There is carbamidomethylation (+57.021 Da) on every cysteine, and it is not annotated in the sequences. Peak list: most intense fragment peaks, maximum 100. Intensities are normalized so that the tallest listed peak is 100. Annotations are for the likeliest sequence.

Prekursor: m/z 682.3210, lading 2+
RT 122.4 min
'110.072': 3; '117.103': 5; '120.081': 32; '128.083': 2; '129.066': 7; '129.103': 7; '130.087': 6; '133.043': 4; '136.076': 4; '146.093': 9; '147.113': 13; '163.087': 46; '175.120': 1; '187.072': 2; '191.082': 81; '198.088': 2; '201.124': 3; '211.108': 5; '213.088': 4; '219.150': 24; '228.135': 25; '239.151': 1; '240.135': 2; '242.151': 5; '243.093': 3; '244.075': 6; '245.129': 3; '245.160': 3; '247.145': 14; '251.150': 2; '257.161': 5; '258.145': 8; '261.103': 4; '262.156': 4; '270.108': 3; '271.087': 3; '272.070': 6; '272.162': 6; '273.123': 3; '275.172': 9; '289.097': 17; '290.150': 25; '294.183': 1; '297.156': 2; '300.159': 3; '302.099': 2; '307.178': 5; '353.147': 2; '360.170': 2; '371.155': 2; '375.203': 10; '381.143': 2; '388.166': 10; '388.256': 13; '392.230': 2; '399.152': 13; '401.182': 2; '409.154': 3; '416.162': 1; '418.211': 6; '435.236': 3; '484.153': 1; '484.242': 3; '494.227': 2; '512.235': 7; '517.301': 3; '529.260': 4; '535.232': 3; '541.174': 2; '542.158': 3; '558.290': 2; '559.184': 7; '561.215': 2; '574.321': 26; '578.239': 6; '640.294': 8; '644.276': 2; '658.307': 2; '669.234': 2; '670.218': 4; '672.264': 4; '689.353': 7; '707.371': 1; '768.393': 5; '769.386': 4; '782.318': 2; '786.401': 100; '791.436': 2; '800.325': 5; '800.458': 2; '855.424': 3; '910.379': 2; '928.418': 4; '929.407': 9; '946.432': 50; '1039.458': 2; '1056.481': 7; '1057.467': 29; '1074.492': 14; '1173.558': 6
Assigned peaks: {"imm(F)": 120.081, "y1-H2O": 129.103, "y1-NH3": 130.087, "imm(C(cam))": 133.043, "y1": 147.113, "a1": 163.087, "internal-GE": 187.072, "b1": 191.082, "internal-PD": 213.088, "internal-VQ": 228.135, "internal-LQ": 242.151, "y2-H2O": 257.161, "y2-NH3": 258.145, "internal-QC-CO": 261.103, "a2": 262.156, "internal-PDG": 270.108, "y2": 275.172, "internal-QC": 289.097, "b2": 290.150, "internal-GEL": 300.159, "internal-DGE": 302.099, "internal-VQC": 388.166, "y3": 388.256, "internal-PDGE": 399.152, "b3-NH3": 401.182, "b3": 418.211, "internal-PDGEL": 512.235, "y4": 517.301, "b4-NH3": 561.215, "y5": 574.321, "b4": 578.239, "internal-PDGELQ": 640.294, "y6": 689.353, "y7-H2O": 768.393, "y7": 786.401, "y8-H2O": 928.418, "y8-NH3": 929.407, "y8": 946.432, "y9-H2O": 1056.481, "y9-NH3": 1057.467, "y9": 1074.492, "y10": 1173.558}
Possible sequences: {"(carb)-FVQCPDGELQK": 0.99}
Elemental formula: C58H90N16O20S
Calculated mass: 1362.6238 Da
Precursor error: +2.7 ppm
Share of listed intensity explained: 74%
Backbone bonds with an ion: 10 of 10
Observed mass: 1362.627 Da
Stretches of unproven order: none

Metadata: This sample is of Homo sapiens origin. Conditions of this sample: strain: HEK293T; material: cells; method: Q Exactive, data-dependent MS/MS. The enzyme used for digestion was trypsin. MS/MS fragmentation: HCD.